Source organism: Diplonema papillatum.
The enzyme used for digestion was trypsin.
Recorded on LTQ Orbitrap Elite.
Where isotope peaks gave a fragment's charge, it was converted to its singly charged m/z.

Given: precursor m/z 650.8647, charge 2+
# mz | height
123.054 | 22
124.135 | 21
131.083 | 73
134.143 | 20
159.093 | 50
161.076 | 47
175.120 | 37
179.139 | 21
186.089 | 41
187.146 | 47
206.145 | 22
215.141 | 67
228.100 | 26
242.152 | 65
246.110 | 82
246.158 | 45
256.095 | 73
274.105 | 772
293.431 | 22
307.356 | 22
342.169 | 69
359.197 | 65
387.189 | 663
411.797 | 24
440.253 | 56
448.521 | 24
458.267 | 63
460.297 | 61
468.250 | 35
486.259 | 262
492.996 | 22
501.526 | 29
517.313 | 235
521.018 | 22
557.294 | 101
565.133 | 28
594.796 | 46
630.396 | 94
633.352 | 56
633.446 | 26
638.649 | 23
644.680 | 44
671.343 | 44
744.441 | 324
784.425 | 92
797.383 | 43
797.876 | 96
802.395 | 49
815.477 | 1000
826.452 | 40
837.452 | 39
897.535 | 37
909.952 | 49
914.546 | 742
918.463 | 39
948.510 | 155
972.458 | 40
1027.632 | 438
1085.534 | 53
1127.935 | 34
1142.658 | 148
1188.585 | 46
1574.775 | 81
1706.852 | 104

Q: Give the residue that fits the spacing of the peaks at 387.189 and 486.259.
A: The match is valine (V): gap 99.070, residue mass 99.068.

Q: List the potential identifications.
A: [Carbamidomethyl]-TDLVANLGTIAR, probability 85%

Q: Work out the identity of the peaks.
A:
131.083 a1
175.120 y1
186.089 AN internal
187.146 TI-CO internal
215.141 TI internal
246.110 a2
246.158 y2
256.095 b2-H2O
274.105 b2
359.197 a3
387.189 b3
458.267 a4
468.250 b4-H2O
486.259 b4
517.313 y5
557.294 b5
630.396 y6
671.343 b6
744.441 y7
784.425 b7
815.477 y8
914.546 y9
1027.632 y10
1142.658 y11

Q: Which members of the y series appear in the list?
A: y1, y2, y5, y6, y7, y8, y9, y10 and y11.

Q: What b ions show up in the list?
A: b2, b3, b4, b5, b6 and b7.

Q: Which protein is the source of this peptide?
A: Heat shock protein 90 (HSP-90, Q8I8Z4), residues 63 to 74.

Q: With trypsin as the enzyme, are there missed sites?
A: None.